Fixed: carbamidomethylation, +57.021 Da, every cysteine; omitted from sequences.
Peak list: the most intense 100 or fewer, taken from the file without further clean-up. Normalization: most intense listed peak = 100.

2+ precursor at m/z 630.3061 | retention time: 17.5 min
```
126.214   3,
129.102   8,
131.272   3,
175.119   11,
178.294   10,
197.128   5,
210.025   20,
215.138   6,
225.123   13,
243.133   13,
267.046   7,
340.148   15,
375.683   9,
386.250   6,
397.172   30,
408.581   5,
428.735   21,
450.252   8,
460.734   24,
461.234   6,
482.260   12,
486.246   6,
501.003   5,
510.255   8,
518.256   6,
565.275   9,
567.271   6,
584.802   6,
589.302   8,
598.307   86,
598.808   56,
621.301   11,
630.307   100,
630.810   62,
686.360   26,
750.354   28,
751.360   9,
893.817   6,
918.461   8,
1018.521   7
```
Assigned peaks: 175.119 -> y1 | 197.128 -> a2 | 225.123 -> b2 | 340.148 -> b3 | 375.683 -> y6++ | 386.250 -> y3-CH4SO | 397.172 -> b4 | 428.735 -> y8-CH4SO++ | 450.252 -> y3 | 460.734 -> y8++ | 461.234 -> y8++ isotope | 482.260 -> a5 | 510.255 -> b5 | 565.275 -> y4 | 567.271 -> b6 | 598.307 -> parent-CH4SO++ | 598.808 -> parent-CH4SO++ isotope | 621.301 -> parent-H2O++ | 630.307 -> parent++ | 630.810 -> parent++ isotope | 686.360 -> y6-CH4SO | 750.354 -> y6 | 751.360 -> y6 isotope
Shortlist:
1. [Gln->pyro-Glu]-QLDGLGQDKM[Oxidation]R - 99%
Matched intensity: 82% | Bonds covered: 8 of 10 | Precursor neutral mass: 1258.598 Da

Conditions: The origin of the sample is Xenopus laevis. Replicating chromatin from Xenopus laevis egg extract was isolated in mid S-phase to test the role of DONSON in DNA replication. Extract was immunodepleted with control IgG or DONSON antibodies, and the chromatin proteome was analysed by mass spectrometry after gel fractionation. The proteins were cleaved with trypsin. The peptides were measured on Orbitrap Fusion Lumos.